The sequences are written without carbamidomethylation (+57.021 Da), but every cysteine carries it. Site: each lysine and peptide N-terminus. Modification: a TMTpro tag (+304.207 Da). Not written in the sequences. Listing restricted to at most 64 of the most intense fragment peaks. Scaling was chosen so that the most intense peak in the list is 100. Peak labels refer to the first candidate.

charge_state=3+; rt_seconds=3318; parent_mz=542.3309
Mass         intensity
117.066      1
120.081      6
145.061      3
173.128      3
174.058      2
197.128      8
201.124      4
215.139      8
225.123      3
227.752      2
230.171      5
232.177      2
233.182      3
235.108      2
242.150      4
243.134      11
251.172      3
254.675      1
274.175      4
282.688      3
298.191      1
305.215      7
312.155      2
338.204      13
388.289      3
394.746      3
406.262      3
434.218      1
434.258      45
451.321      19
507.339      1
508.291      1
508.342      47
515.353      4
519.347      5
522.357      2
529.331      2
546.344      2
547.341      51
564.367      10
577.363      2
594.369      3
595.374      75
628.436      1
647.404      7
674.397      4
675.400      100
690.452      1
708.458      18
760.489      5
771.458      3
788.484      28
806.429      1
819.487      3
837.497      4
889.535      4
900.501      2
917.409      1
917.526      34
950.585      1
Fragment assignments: y1 = 451.321, y2 = 508.342, y2++ = 254.675, y3 = 595.374, y3++ = 298.191, y4 = 708.458, y5 = 837.497, y6 = 950.585, b1 = 434.258, b2 = 547.341, b3 = 675.400, b4 = 788.484, b5 = 917.526, y3-H2O = 577.363, y4-H2O = 690.452, y5-H2O = 819.487, b2-H2O = 529.331, b4-NH3 = 771.458, b5-NH3 = 900.501, a1 = 406.262, a2 = 519.347, a3 = 647.404, a4 = 760.489, a5 = 889.535, int. SG-CO = 117.066, int. SG = 145.061, int. IS-CO = 173.128, int. IS = 201.124, int. LE-CO = 215.139, int. LE-H2O = 225.123, int. IQ = 242.150, int. LE = 243.134, tag ion = 305.215
Best hit: EIQLEISGK (very strong, 99%)
PTMs: only the fixed ones; Monoisotopic mass: 1623.9693 Da; Matched intensity: 85%; Organism: Homo sapiens; Measured neutral mass: 1623.971 Da; Residues whose order the peaks leave open: none

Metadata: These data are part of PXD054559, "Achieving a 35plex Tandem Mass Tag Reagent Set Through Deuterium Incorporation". The sample analysed here came from Homo sapiens. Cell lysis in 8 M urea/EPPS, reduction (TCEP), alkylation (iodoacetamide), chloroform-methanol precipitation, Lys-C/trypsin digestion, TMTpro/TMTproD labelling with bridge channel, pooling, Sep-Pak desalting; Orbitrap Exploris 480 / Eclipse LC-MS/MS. Recorded for this sample: material: cells. Protease used: trypsin. Precursors were fragmented using HCD.